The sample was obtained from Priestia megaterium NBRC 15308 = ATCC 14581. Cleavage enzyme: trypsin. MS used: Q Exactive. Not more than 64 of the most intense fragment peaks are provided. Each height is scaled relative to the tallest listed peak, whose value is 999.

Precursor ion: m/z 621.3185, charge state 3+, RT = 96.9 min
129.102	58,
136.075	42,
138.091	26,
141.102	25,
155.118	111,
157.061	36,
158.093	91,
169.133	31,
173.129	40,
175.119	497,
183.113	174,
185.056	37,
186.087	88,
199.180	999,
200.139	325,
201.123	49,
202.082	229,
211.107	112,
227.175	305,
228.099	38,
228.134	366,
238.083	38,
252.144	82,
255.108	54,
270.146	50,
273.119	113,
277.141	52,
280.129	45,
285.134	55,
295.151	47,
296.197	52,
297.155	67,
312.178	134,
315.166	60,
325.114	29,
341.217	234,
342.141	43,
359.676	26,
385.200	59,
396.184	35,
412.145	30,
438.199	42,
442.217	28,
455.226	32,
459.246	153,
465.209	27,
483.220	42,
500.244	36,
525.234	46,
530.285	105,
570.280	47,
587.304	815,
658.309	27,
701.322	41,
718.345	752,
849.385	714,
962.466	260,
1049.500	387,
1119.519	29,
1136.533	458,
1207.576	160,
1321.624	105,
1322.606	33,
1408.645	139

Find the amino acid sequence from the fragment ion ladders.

Precursor m/z 621.3185 at 3+ works out to 1860.934 Da neutral mass.

We read the y series from the C-terminus, starting from water plus a proton (19.018):
y1 175.119: +156.101 = R
y2 312.178: +137.059 = H
y3 459.246: +147.068 = F
y4 530.285: +71.039 = A
y5 587.304: +57.019 = G
y6 718.345: +131.041 = M
y7 849.385: +131.040 = M
y8 962.466: +113.081 = L/I
y9 1049.500: +87.034 = S
y10 1136.533: +87.033 = S
y11 1207.576: +71.043 = A
y12 1321.624: +114.048 = N
y13 1408.645: +87.021 = S
From the last y ion to the whole peptide (MH+): 453.30 = a gap that this step does not resolve

In the b series, reading runs from the N-terminus and begins at a proton (1.007):
b2 227.175: +226.168 = perhaps L/I + L/I
b3 341.217: +114.042 = N

Between the cleavages of b 341.217 and y 1408.645, by the precursor mass: 113.09 = L/I

Reading, N- to C-terminus: <gap 226.168>NLSNASSLMMGAFHR (unresolved stretches are given as masses). Leu and Ile weigh the same, so both are written L.

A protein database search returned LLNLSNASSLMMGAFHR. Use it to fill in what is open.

226.168 = LL (calculated 226.168)
The whole peptide comes to 1860.934 Da, against 1860.934 measured.

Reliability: confident, 99%
Labelled peaks:
158.093	y_1-NH3
173.129	LS-CO internal
175.119	y_1
183.113	LS-H2O internal
186.087	NA internal
199.180	a_2
200.139	LN-CO internal
201.123	LS internal
202.082	SN internal
227.175	b_2
228.134	LN internal
255.108	SNA-H2O internal
273.119	SNA internal
285.134	FH internal
295.151	y_2-NH3
297.155	NLS-H2O internal
312.178	y_2
315.166	NLS internal
341.217	b_3
359.676	y_6 2+
442.217	y_3-NH3
459.246	y_3
530.285	y_4
570.280	y_5-NH3
587.304	y_5
701.322	y_6-NH3
718.345	y_6
849.385	y_7
962.466	y_8
1049.500	y_9
1136.533	y_10
1207.576	y_11
1321.624	y_12
1408.645	y_13